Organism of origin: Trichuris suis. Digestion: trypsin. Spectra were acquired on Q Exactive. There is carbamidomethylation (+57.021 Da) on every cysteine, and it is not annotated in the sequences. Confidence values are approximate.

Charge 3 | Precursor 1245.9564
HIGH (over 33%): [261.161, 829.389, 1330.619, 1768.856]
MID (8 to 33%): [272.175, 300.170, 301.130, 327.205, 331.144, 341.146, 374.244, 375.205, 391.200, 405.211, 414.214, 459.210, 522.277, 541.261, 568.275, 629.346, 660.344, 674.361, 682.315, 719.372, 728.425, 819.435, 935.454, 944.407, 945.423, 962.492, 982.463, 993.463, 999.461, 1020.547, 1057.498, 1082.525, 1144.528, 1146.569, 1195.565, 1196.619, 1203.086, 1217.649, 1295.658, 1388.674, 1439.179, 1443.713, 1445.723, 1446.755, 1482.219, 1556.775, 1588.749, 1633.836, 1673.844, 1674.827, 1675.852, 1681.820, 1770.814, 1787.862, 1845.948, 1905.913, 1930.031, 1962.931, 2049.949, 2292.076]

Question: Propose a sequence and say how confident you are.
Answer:
1) IFLWNVSTGEALIEISGHPDLIWSIDFNYNGSK [very strong]

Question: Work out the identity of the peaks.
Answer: b(2) = 261.161; int(LW-CO) = 272.175; int(LW) = 300.170; int(WN) = 301.130; b(3) = 374.244; y(4) = 405.211; int(LWN) = 414.214; y(5) = 568.275; b(5) = 674.361; y(6) = 682.315; y(7) = 829.389; y(8) = 944.407; y(9) = 1057.498; y(10) = 1144.528; y(20)++ = 1146.569; y(21)++ = 1203.086; y(11) = 1330.619; y(12) = 1443.713; b(26)-NH3++ = 1445.723; y(27)++ = 1482.219; y(13) = 1556.775; y(29)++ = 1588.749; y(30)++ = 1681.820; y(15) = 1768.856; y(16) = 1905.913; y(17) = 1962.931; y(18) = 2049.949; y(20) = 2292.076